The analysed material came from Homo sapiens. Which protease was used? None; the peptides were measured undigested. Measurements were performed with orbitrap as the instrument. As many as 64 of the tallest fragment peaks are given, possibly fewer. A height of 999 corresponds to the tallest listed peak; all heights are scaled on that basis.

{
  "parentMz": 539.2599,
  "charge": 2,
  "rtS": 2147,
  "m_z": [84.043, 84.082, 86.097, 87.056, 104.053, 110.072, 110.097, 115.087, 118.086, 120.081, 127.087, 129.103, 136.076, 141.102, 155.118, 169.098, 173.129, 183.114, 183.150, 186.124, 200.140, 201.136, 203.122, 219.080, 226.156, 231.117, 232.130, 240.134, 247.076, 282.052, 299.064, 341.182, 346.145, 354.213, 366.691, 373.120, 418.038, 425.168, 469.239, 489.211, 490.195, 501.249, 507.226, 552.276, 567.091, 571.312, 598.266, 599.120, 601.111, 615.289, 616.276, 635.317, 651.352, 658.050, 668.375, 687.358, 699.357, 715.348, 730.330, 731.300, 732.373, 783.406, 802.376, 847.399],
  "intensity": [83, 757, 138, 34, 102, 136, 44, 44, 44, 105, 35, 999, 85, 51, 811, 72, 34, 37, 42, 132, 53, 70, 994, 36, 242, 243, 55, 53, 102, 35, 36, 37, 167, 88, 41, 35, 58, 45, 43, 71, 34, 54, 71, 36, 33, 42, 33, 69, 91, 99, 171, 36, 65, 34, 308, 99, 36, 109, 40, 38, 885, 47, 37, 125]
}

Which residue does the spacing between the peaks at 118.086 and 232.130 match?
Gap 114.044: asparagine (N), residue mass 114.043.

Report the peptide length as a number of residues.
Residues: 9.

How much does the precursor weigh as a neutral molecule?
1076.505 Da [(m/z − 1.00728) × 2].

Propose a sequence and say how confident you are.
VMDPKQM(ox)NV (confident, 99%)

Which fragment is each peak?
203.122: a2, 732.373: y6, 84.082: imm(K-NH3), 668.375: y6-CH4SO, 231.117: b2, 346.145: b3, 847.399: y7, 715.348: y6-NH3, 104.053: imm(M), 354.213: int(PKQ), 84.043: imm(Q-NH3), 507.226: y4, 489.211: y4-H2O, 232.130: y2, 501.249: int(PKQM(ox)), 783.406: y7-CH4SO, 118.086: y1, 469.239: int(DPKQ), 366.691: y6++, 341.182: int(DPK), 635.317: y5, 699.357: b6, 490.195: y4-NH3, 87.056: imm(N)

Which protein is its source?
Carboxypeptidase Q (CPQ, Q9Y646), residues 442 to 450.

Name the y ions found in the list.
y1, y2, y4, y5, y6 and y7.